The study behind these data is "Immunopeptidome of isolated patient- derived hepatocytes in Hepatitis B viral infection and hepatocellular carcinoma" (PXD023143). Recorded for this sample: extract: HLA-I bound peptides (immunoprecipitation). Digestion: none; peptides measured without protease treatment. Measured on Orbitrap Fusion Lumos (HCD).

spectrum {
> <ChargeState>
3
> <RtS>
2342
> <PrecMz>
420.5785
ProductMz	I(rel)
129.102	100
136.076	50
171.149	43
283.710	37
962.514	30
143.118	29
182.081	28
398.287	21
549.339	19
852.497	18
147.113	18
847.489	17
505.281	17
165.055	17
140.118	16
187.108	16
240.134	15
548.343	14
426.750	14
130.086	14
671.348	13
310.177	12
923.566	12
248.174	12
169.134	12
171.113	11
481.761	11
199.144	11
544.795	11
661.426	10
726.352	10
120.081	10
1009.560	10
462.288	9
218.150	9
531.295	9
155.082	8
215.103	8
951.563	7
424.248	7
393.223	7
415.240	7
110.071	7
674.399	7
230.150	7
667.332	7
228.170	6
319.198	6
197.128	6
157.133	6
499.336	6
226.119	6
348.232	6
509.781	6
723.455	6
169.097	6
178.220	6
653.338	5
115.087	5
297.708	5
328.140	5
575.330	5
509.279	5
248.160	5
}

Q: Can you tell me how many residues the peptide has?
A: Its length is 12 residues.

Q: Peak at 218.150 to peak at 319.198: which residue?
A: The residue matching the gap of 101.048 is threonine (T), residue mass 101.048.

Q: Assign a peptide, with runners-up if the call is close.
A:
#1 VVVDGEITKTAK (confident, 99%)

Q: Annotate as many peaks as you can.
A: [(147.113, "y(1)"), (218.150, "y(2)"), (319.198, "y(3)"), (548.343, "y(5)"), (661.426, "y(6)"), (847.489, "y(8)"), (424.248, "y(8)²⁺"), (962.514, "y(9)"), (481.761, "y(9)²⁺"), (531.295, "y(10)²⁺"), (199.144, "b(2)"), (129.102, "y(1)-H2O"), (130.086, "y(1)-NH3"), (415.240, "y(8)-H2O²⁺"), (171.149, "a(2)")]
Probably mixed in: RIKPVEEVKY [z=3] - y(1) 182.081, y(2) 310.177, b(3) 398.287, y(5) 667.332, b(6) 723.455, b(7) 852.497, b(8) 951.563